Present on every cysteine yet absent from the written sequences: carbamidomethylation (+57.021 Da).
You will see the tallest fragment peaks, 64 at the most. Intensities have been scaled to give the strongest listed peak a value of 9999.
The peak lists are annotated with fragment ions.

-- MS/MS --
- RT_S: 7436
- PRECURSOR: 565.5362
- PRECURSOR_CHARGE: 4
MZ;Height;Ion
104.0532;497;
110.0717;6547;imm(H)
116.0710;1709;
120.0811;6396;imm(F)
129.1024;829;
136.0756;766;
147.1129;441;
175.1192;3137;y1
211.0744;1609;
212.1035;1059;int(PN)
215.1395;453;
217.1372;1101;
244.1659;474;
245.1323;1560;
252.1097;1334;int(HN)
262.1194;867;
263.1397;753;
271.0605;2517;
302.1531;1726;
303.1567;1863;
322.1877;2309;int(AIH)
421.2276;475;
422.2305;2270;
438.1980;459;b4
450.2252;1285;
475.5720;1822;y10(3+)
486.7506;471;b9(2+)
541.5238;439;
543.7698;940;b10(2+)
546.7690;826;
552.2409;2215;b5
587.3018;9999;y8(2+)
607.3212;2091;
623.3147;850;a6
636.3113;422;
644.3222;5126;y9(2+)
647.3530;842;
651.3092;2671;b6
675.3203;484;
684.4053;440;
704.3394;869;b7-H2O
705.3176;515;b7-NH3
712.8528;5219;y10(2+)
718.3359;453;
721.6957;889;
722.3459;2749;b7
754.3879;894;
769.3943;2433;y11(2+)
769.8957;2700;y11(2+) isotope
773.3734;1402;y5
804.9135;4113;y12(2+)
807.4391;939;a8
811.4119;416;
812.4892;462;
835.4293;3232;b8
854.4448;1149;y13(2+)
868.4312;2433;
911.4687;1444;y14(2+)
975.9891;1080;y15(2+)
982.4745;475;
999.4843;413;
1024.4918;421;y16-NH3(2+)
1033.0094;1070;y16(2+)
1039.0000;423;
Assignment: PPNENVAIHNPFRPWWER - 0.99
Mods: none
Molecular formula: C105H147N31O26
Theoretical neutral mass: 2258.1134 Da
Bonds covered: 11 of 17
Measured neutral mass: 2258.116 Da
Order taken from the database: P11-R13, P14-E17

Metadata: Organism(s): Homo sapiens. Recorded for this sample: material: stimulated saliva; extract: LysC and trypsin digest; method: nano-LC C18 reversed phase, Q Exactive HF, top12 DDA HCD. Tandem mass spectra were obtained by HCD.